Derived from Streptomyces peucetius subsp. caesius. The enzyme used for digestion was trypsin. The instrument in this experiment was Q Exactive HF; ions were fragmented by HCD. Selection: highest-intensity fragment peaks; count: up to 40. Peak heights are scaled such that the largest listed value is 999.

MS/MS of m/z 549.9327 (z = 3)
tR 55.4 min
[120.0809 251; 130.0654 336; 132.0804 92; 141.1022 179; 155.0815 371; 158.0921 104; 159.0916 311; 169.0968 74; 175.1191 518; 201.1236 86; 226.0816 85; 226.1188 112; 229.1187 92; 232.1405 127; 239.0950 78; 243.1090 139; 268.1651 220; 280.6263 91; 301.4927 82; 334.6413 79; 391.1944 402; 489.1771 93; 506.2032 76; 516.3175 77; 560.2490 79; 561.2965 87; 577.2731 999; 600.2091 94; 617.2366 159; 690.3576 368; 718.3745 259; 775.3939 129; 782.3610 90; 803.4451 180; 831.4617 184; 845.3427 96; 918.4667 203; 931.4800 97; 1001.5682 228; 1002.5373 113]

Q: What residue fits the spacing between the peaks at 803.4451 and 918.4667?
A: The difference is 115.0216, which corresponds to aspartate (D), residue mass 115.0269.

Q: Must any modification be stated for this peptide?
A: Negative.

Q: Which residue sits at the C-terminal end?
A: Arginine (R)

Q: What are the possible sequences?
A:
* MDQNQLDILWSER, probability 0.99

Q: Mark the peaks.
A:
| m/z | ion |
|---|---|
| 577.27 | y4 |
| 175.12 | y1 |
| 391.19 | y3 |
| 690.36 | y5 |
| 159.09 | Imm-W |
| 918.47 | y7 |
| 803.45 | y6 |
| 617.24 | b5 |
| 243.11 | internal-QN |
| 158.09 | y1-NH3 |
| 845.34 | b7 |
| 600.21 | b5-NH3 |
| 489.18 | b4 |
| 229.12 | internal-LD |
| 280.63 | y4-NH3++ |
| 201.12 | internal-LD-CO |
| 560.25 | y4-NH3 |

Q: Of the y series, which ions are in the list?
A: y1, y3, y4, y5, y6 and y7.

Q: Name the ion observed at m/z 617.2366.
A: For m/z 617.2366, the assignment is b5: the first 5 residues (MDQNQ), charge 1+.

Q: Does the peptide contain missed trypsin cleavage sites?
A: No missed sites.

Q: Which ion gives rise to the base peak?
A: Assignment for m/z 577.2731: y4, i.e. the last 4 residues (WSER), charge 1+.